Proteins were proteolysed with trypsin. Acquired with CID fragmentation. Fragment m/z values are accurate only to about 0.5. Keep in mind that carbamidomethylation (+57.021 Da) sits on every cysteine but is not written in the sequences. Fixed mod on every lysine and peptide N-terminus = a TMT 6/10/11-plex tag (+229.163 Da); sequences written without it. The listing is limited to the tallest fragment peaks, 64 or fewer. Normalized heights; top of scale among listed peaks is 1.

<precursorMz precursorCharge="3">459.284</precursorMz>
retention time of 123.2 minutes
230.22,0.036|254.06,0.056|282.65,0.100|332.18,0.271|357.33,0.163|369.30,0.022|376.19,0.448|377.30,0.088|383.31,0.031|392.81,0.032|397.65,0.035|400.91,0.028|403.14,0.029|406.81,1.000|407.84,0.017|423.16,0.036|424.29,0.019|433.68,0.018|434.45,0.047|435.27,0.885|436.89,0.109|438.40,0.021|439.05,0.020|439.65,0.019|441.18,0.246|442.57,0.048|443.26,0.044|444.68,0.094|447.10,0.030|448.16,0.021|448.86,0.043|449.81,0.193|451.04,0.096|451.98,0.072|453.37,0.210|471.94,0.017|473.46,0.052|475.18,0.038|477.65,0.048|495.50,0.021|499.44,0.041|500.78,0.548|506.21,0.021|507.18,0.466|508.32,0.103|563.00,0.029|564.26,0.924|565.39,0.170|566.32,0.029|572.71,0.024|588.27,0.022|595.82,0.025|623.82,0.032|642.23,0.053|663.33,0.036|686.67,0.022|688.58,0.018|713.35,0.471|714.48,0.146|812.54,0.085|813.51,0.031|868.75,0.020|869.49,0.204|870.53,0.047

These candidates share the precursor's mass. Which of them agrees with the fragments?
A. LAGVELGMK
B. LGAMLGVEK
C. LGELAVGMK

Candidate C: LGELAVGMK.

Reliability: 99%
Peak identities: 282.65 = y3^2+; 332.18 = y4^2+; 357.33 = b5^2+; 376.19 = y1; 377.30 = y1 isotope; 406.81 = b6^2+; 435.27 = b7^2+; 453.37 = precursor-H2O^3+; 500.78 = b8^2+; 507.18 = y2; 508.32 = y2 isotope; 564.26 = y3; 565.39 = y3 isotope; 642.23 = b4; 663.33 = y4; 713.35 = b5; 714.48 = b5 isotope; 812.54 = b6; 813.51 = b6 isotope; 869.49 = b7; 870.53 = b7 isotope